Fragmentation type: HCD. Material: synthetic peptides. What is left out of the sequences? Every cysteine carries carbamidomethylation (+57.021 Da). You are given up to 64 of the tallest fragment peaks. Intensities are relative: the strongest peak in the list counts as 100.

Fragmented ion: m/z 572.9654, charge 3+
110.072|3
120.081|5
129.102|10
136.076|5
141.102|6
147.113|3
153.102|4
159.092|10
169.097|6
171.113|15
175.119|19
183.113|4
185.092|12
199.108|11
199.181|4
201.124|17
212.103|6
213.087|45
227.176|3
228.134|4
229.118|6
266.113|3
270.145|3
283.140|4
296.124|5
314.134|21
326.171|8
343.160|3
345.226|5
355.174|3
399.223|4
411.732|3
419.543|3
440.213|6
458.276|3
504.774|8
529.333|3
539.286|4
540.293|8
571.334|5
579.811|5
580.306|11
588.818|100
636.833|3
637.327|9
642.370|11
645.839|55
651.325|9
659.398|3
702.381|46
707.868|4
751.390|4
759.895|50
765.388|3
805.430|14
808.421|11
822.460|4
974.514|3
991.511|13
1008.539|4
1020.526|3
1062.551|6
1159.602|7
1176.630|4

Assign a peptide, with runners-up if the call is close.
TPDINPAWYASRGIR
Confidence: 0.99

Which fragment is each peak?
136.08 immonium Y | 141.10 internal PA-CO | 159.09 immonium W | 169.10 internal PA | 171.11 a2 | 175.12 y1 | 185.09 internal PD-CO | 199.11 b2 | 201.12 internal DI-CO | 212.10 internal NP | 213.09 internal PD | 228.13 internal IN | 229.12 internal DI | 283.14 internal NPA | 296.12 b3-H2O | 314.13 b3 | 326.17 internal PDI | 343.16 internal DIN | 345.23 y3 | 355.17 internal PAW | 411.73 y7++ | 440.21 internal PDIN | 504.77 y8++ | 539.29 y14+++ | 540.29 y9++ | 571.33 y5-NH3 | 579.81 y10-H2O++ | 580.31 y10-NH3++ | 588.82 y10++ | 636.83 y11-H2O++ | 637.33 y11-NH3++ | 642.37 y6-NH3 | 645.84 y11++ | 659.40 y6 | 702.38 y12++ | 759.90 y13++ | 805.43 y7-NH3 | 808.42 y14++ | 822.46 y7 | 991.51 y8-NH3 | 1008.54 y8 | 1062.55 y9-NH3 | 1159.60 y10-NH3 | 1176.63 y10